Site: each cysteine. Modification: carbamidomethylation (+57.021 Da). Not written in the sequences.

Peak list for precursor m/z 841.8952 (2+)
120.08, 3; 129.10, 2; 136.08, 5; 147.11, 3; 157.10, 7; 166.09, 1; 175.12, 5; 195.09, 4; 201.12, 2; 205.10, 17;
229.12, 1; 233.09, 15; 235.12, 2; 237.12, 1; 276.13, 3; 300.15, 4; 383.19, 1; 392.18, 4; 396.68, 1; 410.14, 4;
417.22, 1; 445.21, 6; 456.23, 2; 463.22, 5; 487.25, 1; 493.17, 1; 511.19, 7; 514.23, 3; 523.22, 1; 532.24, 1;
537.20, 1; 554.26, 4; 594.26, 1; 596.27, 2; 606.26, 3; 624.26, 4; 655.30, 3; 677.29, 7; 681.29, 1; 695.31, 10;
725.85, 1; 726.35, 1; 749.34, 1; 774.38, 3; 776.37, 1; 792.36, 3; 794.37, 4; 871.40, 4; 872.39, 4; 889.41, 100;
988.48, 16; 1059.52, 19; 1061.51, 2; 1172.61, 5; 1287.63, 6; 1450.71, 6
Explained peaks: y_1 = 175.12; y_4 = 554.26; y_5 = 655.30; y_6 = 792.36; y_7 = 889.41; y_7++ = 445.21; y_8 = 988.48; y_9 = 1059.52; y_10 = 1172.61; y_11 = 1287.63; y_12 = 1450.71; y_12++ = 725.85; b_2 = 233.09; b_4 = 511.19; b_5 = 624.26; b_6 = 695.31; b_7 = 794.37; y_7-H2O = 871.40; y_7-NH3 = 872.39; b_4-H2O = 493.17; b_5-H2O = 606.26; b_6-H2O = 677.29; b_7-H2O = 776.37; a_2 = 205.10; DL-CO internal = 201.12; DL internal = 229.12; PH internal = 235.12; DLA internal = 300.15; YDL internal = 392.18; MYD internal = 410.14; YDLA internal = 463.22; MYDL internal = 523.22; Imm-Y = 136.08; y_12++ isotope = 726.35
What it could be:
- TMYDLAVPHTSYER 0.99
Chemical formula: C74H111N19O24S
Calculated mass: 1681.7770 Da
Matched intensity: 86%
Backbone bonds with an ion: 10 of 13
Source protein: THO complex subunit 2 (THOC2, Q8NI27)
Organism: Homo sapiens
Measured neutral mass: 1681.776 Da
Stretches of unproven order: T1-M2, S11-E13

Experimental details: The sample analysed here came from Homo sapiens. Fragmented by HCD.